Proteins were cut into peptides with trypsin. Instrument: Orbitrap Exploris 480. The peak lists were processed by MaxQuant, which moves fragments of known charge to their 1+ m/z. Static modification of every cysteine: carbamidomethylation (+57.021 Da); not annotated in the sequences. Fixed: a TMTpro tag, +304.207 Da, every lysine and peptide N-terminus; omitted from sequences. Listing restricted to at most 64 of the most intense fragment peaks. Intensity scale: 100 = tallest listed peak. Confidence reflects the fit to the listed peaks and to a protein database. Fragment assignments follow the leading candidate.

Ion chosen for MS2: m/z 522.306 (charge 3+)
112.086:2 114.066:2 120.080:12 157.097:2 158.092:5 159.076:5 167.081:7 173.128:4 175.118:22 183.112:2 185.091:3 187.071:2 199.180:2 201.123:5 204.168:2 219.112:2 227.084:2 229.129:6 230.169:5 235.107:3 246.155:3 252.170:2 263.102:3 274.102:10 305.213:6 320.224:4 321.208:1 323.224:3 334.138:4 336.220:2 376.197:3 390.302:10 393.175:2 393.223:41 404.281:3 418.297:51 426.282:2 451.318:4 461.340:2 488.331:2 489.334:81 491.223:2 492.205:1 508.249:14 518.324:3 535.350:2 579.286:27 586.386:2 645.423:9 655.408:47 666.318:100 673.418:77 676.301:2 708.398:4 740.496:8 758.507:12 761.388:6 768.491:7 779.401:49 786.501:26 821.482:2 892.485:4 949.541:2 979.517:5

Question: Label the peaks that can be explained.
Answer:
- y1, 175.118
- y2, 246.155
- y3, 393.223
- y4, 508.249
- y5, 579.286
- y6, 666.318
- y7, 779.401
- y8, 892.485
- y9, 979.517
- b1, 418.297
- b2, 489.334
- b3, 586.386
- b4, 673.418
- b5, 786.501
- y1-NH3, 158.092
- y2-NH3, 229.129
- y3-NH3, 376.197
- y4-NH3, 491.223
- y7-H2O, 761.388
- b4-H2O, 655.408
- b5-H2O, 768.491
- a1, 390.302
- a2, 461.340
- a4, 645.423
- a5, 758.507
- PS-CO internal, 157.097
- SA internal, 159.076
- PS-H2O internal, 167.081
- SI-CO internal, 173.128
- SI-H2O internal, 183.112
- PS internal, 185.091
- AD internal, 187.071
- SI internal, 201.123
- FA internal, 219.112
- DF-CO internal, 235.107
- DF internal, 263.102
- SAD internal, 274.102
- ADF internal, 334.138
- imm R-NH3, 112.086
- imm F, 120.080
- cleaved tag, 305.213

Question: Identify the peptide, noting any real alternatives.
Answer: IAPSILSADFAR [secure]